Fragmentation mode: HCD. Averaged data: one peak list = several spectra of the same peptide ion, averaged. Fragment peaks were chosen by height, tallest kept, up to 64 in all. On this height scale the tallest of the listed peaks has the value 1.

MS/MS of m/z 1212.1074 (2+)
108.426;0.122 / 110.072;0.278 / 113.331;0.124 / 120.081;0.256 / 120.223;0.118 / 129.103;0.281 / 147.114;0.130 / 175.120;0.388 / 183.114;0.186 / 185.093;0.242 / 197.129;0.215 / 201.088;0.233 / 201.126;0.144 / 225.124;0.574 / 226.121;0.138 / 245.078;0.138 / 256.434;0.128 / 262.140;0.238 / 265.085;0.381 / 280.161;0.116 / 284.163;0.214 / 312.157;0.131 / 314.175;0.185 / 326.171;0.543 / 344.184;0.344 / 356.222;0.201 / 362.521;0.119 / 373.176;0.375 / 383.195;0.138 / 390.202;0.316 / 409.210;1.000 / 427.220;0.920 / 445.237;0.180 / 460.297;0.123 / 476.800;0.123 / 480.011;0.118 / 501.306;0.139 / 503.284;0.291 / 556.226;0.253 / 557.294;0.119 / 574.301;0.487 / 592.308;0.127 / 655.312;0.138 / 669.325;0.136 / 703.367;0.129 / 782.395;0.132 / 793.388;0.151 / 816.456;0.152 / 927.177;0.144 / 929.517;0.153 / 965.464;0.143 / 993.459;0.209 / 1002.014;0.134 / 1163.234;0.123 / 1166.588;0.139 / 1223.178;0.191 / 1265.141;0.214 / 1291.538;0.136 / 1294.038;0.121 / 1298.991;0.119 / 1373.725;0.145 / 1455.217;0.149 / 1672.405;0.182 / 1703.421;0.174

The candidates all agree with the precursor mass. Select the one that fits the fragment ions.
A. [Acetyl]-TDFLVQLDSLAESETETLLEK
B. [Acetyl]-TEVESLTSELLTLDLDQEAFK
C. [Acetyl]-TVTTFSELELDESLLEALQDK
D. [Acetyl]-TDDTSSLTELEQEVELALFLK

Answer C: [Acetyl]-TVTTFSELELDESLLEALQDK.

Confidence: 0.99
Fragment annotation: 147.114 [y1], 262.140 [y2], 390.202 [y3], 503.284 [y4], 703.367 [y6], 816.456 [y7], 929.517 [y8], 1373.725 [y12], 344.184 [b3], 445.237 [b4], 592.308 [b5], 129.103 [y1-H2O], 373.176 [y3-NH3], 557.294 [y5-NH3], 225.124 [b2-H2O], 326.171 [b3-H2O], 427.220 [b4-H2O], 314.175 [int LEA], 356.222 [int LEL], 120.081 [imm(F)]